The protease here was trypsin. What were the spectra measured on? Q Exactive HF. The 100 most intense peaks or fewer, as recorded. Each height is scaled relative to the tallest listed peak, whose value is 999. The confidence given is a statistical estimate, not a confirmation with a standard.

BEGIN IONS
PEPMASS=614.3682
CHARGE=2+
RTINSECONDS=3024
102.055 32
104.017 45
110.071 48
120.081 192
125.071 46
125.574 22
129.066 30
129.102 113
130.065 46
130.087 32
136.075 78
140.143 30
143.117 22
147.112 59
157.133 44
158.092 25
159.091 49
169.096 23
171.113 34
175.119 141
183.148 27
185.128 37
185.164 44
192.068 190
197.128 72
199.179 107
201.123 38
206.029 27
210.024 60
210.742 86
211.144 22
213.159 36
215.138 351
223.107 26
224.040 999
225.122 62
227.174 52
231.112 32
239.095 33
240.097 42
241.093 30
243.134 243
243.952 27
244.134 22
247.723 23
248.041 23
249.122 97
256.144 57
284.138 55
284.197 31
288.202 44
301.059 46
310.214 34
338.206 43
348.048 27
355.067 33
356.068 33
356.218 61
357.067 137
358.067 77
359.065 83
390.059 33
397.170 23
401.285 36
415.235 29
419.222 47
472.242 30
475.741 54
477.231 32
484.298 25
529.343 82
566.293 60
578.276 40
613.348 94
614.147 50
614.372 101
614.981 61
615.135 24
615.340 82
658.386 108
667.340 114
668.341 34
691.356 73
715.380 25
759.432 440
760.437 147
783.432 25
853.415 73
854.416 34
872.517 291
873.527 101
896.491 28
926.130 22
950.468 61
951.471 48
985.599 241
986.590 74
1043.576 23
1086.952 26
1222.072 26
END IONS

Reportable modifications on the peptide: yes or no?
Nope.

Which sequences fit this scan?
#1 ELLLTEQLLR, probability 99%

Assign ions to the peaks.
{"175.12": "y1", "288.20": "y2", "401.29": "y3", "529.34": "y4", "658.39": "y5", "759.43": "y6", "872.52": "y7", "985.60": "y8", "243.13": "b2", "356.22": "b3", "158.09": "y1-17", "484.30": "y8-18^2", "225.12": "b2-18", "338.21": "b3-18", "102.06": "a1", "215.14": "a2", "472.24": "internal-LTEQ", "244.13": "b2 isotope", "760.44": "y6 isotope", "873.53": "y7 isotope"}

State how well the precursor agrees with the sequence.
Theoretical m/z 614.3690; mass error -1.3 ppm.